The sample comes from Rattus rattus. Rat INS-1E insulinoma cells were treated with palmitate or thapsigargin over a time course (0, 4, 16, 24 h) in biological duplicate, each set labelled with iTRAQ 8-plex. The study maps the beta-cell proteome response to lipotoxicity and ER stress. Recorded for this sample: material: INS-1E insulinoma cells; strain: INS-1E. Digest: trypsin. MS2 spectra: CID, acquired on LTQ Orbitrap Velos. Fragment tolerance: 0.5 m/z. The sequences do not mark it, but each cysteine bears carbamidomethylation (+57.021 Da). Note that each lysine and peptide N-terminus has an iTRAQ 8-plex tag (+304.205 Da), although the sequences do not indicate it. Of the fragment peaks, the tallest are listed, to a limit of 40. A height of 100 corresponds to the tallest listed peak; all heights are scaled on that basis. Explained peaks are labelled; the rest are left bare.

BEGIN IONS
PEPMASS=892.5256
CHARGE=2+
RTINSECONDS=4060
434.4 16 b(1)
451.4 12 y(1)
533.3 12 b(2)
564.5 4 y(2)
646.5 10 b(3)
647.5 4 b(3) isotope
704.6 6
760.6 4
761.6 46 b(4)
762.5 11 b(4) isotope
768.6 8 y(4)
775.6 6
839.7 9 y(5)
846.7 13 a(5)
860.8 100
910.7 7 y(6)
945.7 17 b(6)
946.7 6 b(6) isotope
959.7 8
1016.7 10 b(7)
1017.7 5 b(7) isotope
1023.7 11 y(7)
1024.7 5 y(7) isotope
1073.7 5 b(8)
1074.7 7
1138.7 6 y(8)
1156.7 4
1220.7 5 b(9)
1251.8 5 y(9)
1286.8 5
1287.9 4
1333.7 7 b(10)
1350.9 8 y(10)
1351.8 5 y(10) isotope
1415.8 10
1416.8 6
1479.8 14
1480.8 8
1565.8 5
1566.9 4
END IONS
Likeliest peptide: EVLDIAAGM(ox)IK, firm
PTMs: oxidation on M9
Molecular formula: C65[13C]14H138N18[15N]2O23S
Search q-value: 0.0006
Order not shown by the fragments: none